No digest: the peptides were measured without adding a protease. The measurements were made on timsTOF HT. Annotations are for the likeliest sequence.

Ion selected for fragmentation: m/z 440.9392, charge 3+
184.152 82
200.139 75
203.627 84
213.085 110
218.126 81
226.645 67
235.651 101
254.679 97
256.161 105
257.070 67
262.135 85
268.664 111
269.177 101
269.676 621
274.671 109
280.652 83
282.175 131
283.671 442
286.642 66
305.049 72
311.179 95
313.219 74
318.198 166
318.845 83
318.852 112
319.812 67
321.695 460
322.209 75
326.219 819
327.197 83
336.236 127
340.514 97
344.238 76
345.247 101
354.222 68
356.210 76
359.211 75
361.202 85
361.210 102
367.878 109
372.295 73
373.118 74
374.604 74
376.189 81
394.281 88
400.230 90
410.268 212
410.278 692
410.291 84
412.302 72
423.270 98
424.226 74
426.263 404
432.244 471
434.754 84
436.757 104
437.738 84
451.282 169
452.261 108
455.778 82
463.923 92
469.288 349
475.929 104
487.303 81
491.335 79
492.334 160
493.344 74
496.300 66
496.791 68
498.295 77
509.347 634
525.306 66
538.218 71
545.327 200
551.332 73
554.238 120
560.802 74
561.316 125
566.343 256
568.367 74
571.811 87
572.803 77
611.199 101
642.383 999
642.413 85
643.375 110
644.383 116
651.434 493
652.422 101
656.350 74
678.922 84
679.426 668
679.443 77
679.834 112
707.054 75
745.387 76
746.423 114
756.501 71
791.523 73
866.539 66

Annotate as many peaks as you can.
{"y3": 361.210, "y4": 432.244, "y5": 545.327, "y6": 642.383, "y6++": 321.695, "b4": 469.288, "b5": 566.343, "b5++": 283.671, "b6": 679.426, "b3-H2O": 354.222, "b4-H2O": 451.282, "b4-NH3": 452.261, "b5-H2O++": 274.671, "a3": 344.238, "a6": 651.434, "internal PLAK": 410.278, "internal PLAKV": 509.347}

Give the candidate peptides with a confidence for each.
KRSPPIPLAKVD
Conf.: 99%

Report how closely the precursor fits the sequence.
Error in ppm: +2.5 (calculated m/z 440.9381).

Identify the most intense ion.
Peak at m/z 642.383, assigned y6: the last 6 residues (PLAKVD), charge 1+.

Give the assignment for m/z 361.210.
The ion at m/z 361.210 is y3, corresponding to the last 3 residues (KVD), charge 1+.

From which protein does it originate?
Protein disulfide-isomerase A4 (Pdia4, P08003), residues 218 to 229.